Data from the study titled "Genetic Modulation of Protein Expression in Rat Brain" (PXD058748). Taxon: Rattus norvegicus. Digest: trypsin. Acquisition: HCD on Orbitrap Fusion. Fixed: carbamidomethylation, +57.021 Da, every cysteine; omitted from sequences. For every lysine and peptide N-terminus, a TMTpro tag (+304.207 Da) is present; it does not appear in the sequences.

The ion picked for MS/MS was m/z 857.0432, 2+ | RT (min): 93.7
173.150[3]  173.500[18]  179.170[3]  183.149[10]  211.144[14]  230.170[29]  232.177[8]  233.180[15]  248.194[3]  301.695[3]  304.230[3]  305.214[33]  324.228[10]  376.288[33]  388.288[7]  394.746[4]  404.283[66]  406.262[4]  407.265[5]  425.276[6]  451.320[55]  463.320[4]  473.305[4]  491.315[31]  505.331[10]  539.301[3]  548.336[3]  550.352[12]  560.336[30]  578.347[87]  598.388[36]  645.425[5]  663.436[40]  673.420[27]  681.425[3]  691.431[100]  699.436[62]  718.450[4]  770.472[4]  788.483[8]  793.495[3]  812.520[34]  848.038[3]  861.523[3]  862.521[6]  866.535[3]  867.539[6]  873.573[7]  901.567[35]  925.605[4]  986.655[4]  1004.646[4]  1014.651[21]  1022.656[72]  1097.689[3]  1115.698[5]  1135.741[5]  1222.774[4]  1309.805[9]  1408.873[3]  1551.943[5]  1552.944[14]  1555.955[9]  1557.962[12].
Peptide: VSSLPIITFK (0.99)
Modified residues: only the fixed ones
Theoretical neutral mass: 1712.0733 Da
Precursor error: -0.9 ppm
Share of listed intensity explained: 82%
Backbone bonds with an ion: 9 of 9
Taxon: Rattus norvegicus
Neutral mass: 1712.072 Da
Residues the ladder does not order: none
Matched peaks: 451.32 (y1) | 598.39 (y2) | 699.44 (y3) | 812.52 (y4) | 925.61 (y5) | 1022.66 (y6) | 1135.74 (y7) | 1222.77 (y8) | 1309.81 (y9) | 404.28 (b1) | 491.32 (b2) | 578.35 (b3) | 691.43 (b4) | 788.48 (b5) | 901.57 (b6) | 1014.65 (b7) | 1115.70 (b8) | 681.43 (y3-H2O) | 1004.65 (y6-H2O) | 473.31 (b2-H2O) | 560.34 (b3-H2O) | 673.42 (b4-H2O) | 770.47 (b5-H2O) | 1097.69 (b8-H2O) | 376.29 (a1) | 463.32 (a2) | 550.35 (a3) | 663.44 (a4) | 873.57 (a6) | 986.66 (a7) | 848.04 (p-H2O^2+) | 183.15 (int LP-CO) | 211.14 (int LP) | 324.23 (int LPI) | 425.28 (int PIIT) | 305.21 (whole tag)